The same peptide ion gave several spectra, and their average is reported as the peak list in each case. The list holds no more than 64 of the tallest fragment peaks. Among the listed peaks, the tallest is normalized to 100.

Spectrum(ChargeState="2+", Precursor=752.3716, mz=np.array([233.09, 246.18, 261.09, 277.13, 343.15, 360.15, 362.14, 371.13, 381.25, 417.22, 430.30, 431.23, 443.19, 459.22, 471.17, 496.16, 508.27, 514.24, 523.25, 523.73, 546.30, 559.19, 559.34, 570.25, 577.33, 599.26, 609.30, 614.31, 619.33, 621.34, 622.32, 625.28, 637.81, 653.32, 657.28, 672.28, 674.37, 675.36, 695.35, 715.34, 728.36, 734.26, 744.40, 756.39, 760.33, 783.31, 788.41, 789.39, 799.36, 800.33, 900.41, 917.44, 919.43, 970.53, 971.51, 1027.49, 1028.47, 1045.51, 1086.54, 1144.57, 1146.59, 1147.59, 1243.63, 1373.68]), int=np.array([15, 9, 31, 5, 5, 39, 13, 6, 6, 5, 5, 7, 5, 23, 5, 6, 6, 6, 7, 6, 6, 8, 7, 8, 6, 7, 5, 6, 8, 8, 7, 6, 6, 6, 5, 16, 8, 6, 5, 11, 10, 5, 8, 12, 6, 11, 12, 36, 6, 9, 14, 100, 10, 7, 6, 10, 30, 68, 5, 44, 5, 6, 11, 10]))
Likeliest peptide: MEVVQQDDEALVK (0.99)
Intensity explained: 63%
Residues whose order the peaks leave open: M1-E2, A10-L11, V12-K13
Explained peaks:
m/z 233.09: a2
m/z 246.18: y2
m/z 261.09: b2
m/z 360.15: b3
m/z 430.30: y4
m/z 431.23: a4
m/z 459.22: b4
m/z 514.24: y9-H2O²⁺
m/z 523.25: y9²⁺
m/z 559.34: y5
m/z 570.25: b5-NH3
m/z 622.32: y11²⁺
m/z 674.37: y6
m/z 675.36: y6 M+1
m/z 715.34: b6
m/z 789.39: y7
m/z 900.41: y8-NH3
m/z 917.44: y8
m/z 1027.49: y9-H2O
m/z 1028.47: y9-NH3
m/z 1045.51: y9
m/z 1144.57: y10
m/z 1243.63: y11

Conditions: The biological source of the sample is Zea mays. Fragmentation was carried out by CID.